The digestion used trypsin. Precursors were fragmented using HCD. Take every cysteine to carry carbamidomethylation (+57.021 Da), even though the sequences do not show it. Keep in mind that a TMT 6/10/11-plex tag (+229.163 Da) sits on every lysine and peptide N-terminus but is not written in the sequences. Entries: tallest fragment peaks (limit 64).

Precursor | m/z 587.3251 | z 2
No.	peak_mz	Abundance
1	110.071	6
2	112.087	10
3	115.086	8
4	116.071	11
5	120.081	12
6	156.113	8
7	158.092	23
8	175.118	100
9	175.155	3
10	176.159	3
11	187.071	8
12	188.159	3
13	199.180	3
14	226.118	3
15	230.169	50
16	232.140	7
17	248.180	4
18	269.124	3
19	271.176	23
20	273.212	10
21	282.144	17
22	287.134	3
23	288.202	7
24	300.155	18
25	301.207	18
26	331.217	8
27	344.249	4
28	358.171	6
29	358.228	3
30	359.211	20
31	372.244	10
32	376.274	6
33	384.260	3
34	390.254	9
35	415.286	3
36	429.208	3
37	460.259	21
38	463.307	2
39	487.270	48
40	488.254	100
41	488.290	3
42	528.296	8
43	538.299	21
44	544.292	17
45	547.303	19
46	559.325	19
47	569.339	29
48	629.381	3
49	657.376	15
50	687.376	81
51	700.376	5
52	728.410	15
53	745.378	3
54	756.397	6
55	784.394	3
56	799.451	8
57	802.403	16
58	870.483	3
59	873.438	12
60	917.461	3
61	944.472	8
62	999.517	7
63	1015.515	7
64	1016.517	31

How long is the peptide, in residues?
Number of residues: 10.

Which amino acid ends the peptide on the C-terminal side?
Arginine, symbol R.

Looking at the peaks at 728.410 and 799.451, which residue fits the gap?
It works out to 71.041, which fits alanine (A) (residue mass 71.037).

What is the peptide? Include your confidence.
AADGLAAAER
Match confidence: 99%
Could also be: n/a

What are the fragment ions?
112.087 (Imm-R-NH3); 158.092 (y(1)-NH3); 175.118 (y(1)); 187.071 (int AD); 230.169 (intact tag); 273.212 (a(1)); 287.134 (y(2)-NH3); 301.207 (b(1)); 344.249 (a(2)); 358.171 (y(3)-NH3); 372.244 (b(2)); 429.208 (y(4)-NH3); 487.270 (b(3)); 544.292 (b(4)); 629.381 (a(5)); 657.376 (b(5)); 687.376 (y(7)); 728.410 (b(6)); 784.394 (y(8)-H2O); 799.451 (b(7)); 802.403 (y(8)); 870.483 (b(8)); 873.438 (y(9))

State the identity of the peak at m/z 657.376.
The m/z 657.376 peak is b(5), meaning the first 5 residues (AADGL), charge 1+.